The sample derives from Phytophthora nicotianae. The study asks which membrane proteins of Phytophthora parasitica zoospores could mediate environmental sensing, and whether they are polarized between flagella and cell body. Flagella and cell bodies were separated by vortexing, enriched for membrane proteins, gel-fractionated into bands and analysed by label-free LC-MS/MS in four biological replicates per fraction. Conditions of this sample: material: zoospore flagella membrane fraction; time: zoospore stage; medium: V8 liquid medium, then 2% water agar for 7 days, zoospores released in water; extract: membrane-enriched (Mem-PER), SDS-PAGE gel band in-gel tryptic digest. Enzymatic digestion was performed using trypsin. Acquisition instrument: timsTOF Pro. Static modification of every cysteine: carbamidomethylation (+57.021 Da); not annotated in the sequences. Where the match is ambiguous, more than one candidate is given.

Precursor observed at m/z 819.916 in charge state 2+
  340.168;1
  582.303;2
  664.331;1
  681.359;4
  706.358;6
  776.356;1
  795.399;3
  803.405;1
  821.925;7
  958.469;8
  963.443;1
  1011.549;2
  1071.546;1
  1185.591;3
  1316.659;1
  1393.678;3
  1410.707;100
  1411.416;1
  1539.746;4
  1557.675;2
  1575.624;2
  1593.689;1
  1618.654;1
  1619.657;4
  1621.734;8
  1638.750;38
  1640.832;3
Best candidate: VEPQNLYNVYSQGK
Certainty: 99%
PTMs: none; Chemical formula: C73H111N19O24; Theoretical neutral mass: 1637.8049 Da; Cleavages seen: 7 of 13; Precursor neutral mass: 1637.817 Da; Order not shown by the fragments: P3-Q4, V9-K14
Annotated peaks:
1410.707 y12
958.469 b8
681.359 b6
1539.746 y13
795.399 y7
1393.678 y12-NH3
1185.591 y10
1071.546 y9
664.331 b6-NH3